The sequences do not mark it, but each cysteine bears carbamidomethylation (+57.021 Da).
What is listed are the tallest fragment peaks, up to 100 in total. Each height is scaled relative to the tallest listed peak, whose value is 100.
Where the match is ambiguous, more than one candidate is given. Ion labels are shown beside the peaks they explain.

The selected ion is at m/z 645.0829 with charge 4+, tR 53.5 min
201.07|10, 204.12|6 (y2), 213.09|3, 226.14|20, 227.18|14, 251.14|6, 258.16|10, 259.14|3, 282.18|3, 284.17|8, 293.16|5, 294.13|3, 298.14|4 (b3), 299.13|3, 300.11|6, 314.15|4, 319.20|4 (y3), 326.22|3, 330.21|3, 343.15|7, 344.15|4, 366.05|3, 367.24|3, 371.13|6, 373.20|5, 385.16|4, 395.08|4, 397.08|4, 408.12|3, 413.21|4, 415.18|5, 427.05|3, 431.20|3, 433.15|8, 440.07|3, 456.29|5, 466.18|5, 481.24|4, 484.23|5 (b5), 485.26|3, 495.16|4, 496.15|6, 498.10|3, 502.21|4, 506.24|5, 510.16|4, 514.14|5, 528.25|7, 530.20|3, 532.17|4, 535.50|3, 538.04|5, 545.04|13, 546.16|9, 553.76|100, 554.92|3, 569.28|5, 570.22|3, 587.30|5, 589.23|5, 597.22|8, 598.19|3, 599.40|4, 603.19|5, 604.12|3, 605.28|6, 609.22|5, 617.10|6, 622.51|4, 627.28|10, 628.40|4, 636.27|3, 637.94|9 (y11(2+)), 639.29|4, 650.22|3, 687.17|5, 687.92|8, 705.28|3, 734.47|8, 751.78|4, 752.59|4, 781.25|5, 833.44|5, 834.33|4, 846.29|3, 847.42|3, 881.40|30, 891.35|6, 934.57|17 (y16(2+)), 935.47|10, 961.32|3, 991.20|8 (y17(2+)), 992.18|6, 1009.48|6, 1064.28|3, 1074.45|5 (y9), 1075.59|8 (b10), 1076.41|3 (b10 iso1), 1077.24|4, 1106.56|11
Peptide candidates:
1. LLAEGLISDYEVTVLDKDHFDGK [0.99]
Modifications: none
Chemical formula: C116H181N27O39
Precursor mass error: +0.6 ppm
Explained intensity: 11%
Bond coverage: 9 of 22
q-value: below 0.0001
From protein: Uncharacterized protein YtbQ (ytbQ, P53560)
Protein positions: 16-38
Measured neutral mass: 2576.302 Da
Order not fixed by the main ion series: L1-A3, E4-G5, S8-Y10, E11-V12, T13-V14, L15-F20, G22-K23

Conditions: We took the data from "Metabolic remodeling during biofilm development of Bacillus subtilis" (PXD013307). The biological source of the sample is Bacillus subtilis subsp. subtilis NCIB 3610 = ATCC 6051 = DSM 10. Sample conditions: strain: NCIB 3610; material: pellicle biofilm cells; time: 32 h. The peptides come from proteins digested with trypsin. The experiment used HCD for fragmentation. Fragments were measured at unit resolution, so match them within 0.5 m/z.